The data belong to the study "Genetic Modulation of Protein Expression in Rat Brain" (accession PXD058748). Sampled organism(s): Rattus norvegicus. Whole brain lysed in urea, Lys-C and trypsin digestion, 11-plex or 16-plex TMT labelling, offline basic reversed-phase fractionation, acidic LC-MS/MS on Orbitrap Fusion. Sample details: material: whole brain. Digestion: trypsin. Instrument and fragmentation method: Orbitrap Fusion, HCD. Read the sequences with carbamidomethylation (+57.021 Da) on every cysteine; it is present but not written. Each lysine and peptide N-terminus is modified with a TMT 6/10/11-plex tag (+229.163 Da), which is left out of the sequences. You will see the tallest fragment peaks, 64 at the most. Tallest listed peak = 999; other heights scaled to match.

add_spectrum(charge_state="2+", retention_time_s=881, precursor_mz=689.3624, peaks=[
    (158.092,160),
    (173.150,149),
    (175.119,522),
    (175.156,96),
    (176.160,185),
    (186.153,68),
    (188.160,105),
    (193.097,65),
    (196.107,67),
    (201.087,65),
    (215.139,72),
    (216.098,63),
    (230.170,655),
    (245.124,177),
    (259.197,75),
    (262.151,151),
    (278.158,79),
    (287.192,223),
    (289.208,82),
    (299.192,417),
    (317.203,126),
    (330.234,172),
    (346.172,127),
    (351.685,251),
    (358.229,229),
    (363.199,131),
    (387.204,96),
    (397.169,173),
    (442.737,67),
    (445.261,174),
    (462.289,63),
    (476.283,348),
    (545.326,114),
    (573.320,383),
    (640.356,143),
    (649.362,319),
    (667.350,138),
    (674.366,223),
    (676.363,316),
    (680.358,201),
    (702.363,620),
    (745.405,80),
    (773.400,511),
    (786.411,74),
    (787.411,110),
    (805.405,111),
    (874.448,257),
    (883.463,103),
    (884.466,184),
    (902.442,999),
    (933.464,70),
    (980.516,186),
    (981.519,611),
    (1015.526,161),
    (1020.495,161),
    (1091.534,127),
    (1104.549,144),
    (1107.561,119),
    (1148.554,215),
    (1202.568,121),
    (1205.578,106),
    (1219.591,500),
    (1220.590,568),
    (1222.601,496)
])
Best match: GASQEAEITSR
Confidence: firm
Mods: only the fixed ones
Elemental formula: C53[13C]4H97N16[15N]O22
Monoisotopic mass: 1376.7099 Da
Explained intensity: 55%
Cleavages seen: 10 of 10
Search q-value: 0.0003
From protein: Multiple PDZ domain protein (Mpdz, O55164)
Protein positions: 463-473
Observed mass: 1376.710 Da
Peak identities:
mz,ion
902.442,b7+
230.170,tag ion
702.363,b5+
175.119,y1+
773.400,b6+
573.320,b4+
476.283,y4+
676.363,y6+
874.448,a7+
358.229,b2+
287.192,b1+
674.366,a5+
680.358,prec-H2O++
245.124,y2-NH3+
445.261,b3+
330.234,a2+
1015.526,b8+
1020.495,y9+
158.092,y1-NH3+
262.151,y2+
363.199,y3+
346.172,y3-NH3+
1091.534,y10+
545.326,a4+
805.405,y7+
745.405,a6+
259.197,a1+
215.139,int IT
933.464,y8+
201.087,int EA
216.098,int SQ